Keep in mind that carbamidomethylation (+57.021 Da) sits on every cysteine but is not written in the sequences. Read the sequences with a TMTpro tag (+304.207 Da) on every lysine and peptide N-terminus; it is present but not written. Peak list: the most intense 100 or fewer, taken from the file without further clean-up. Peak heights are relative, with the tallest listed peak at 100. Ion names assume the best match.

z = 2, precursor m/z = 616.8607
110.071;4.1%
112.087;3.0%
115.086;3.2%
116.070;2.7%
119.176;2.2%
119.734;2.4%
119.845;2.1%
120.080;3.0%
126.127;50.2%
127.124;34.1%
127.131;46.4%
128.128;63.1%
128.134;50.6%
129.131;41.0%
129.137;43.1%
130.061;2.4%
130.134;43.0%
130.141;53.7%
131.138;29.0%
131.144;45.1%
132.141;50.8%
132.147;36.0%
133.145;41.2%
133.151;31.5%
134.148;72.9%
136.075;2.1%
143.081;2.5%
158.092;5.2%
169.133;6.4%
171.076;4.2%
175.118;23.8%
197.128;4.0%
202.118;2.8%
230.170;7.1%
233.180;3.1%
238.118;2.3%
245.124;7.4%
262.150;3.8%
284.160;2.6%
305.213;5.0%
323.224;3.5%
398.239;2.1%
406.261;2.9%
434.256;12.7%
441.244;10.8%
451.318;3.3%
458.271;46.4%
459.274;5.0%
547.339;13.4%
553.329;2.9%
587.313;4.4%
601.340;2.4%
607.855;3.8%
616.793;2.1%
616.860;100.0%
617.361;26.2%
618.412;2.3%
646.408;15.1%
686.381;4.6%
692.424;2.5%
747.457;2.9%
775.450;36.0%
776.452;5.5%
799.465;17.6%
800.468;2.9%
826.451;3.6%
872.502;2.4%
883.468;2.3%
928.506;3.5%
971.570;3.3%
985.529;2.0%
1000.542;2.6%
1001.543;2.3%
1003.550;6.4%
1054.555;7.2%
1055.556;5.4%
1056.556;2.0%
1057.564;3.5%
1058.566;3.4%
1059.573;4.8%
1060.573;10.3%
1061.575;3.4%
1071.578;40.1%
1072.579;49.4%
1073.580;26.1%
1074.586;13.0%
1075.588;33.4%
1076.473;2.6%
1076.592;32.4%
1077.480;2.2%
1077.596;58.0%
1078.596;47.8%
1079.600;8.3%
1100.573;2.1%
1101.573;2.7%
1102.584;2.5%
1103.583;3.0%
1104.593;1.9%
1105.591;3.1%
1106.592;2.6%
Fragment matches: y1 (175.118), y2 (262.150), y4 (458.271), y5 (587.313), y6 (686.381), y7 (799.465), b1 (434.256), b2 (547.339), b3 (646.408), b4 (775.450), b5 (872.502), b6 (971.570), y1-NH3 (158.092), y2-NH3 (245.124), y4-NH3 (441.244), a1 (406.261), a4 (747.457), parent-H2O²⁺ (607.855), parent²⁺ (616.860), int(PVS) (284.160), R-NH3 immonium (112.087), tag ion (305.213), reporter ion (126.127), reporter ion (127.124), reporter ion (127.131), reporter ion (128.128), reporter ion (128.134), reporter ion (129.131), reporter ion (129.137), reporter ion (130.134), reporter ion (130.141), reporter ion (131.138), reporter ion (131.144), reporter ion (132.141), reporter ion (132.147), reporter ion (133.145), reporter ion (133.151), reporter ion (134.148), y4 13C (459.274), parent²⁺ 13C (617.361), b4 13C (776.452), y7 13C (800.468)
Candidate peptides:
  ELVEPVSR (confidence 99%)
PTMs: only the fixed ones
Matched intensity: 70%
Protein match: Very long-chain specific acyl-CoA dehydrogenase, mitochondrial (ACADVL, P49748)
Location: 104-111
Organism: Homo sapiens
Neutral mass: 1231.707 Da
Residues whose order the peaks leave open: none

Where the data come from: The specimen is from Homo sapiens. Cleaved with trypsin. The instrument in this experiment was Orbitrap Exploris 480; ions were fragmented by HCD.